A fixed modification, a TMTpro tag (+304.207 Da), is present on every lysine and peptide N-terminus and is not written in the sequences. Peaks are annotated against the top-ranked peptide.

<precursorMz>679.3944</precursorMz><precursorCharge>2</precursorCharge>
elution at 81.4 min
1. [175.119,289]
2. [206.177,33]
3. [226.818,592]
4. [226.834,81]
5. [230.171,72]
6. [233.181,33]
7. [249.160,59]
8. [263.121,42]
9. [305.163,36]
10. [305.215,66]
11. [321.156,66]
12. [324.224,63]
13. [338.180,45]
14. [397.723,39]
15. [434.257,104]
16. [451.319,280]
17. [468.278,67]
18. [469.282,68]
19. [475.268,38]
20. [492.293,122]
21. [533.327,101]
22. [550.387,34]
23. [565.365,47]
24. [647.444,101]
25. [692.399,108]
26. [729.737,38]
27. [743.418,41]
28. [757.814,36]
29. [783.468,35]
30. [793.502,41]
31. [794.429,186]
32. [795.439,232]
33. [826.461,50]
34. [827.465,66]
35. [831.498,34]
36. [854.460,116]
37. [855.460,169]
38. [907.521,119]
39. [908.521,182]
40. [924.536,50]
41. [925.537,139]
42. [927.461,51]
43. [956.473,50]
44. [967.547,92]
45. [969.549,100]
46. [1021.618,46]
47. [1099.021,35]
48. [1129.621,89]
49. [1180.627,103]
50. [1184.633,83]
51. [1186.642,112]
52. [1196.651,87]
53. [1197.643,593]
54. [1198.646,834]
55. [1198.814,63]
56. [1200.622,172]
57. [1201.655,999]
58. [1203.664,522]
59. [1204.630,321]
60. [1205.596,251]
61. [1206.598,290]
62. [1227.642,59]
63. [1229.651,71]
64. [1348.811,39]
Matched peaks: y1 at 175.119, intact tag at 305.215, y2-NH3 at 321.156, y2 at 338.180, b1 at 434.257, b2 at 533.327, b4 at 794.429, b5 at 907.521, y7 at 924.536
Call: EVFNLIYR (90%)
Theoretical neutral mass: 1356.7726 Da; Explained intensity: 11%; Cleavages seen: 6 of 7; From protein: Acetoacetate metabolism regulatory protein atoC (atoC, Q6MMW8); Position in protein: 157-164; Protein's organism: Bdellovibrio bacteriovorus; Neutral mass: 1356.774 Da; Order not fixed by the main ion series: F3-N4

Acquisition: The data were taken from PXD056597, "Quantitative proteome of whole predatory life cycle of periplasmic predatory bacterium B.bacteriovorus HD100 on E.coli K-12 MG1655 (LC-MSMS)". Sampled organism(s): Bdellovibrio bacteriovorus HD100. Recorded for this sample: strain: HD100 and K-12 MG1655; material: cell pellet; genotype: wild type; medium: Ca/HEPES buffer. Digestion protease: trypsin. The spectra were recorded on Orbitrap Fusion Lumos.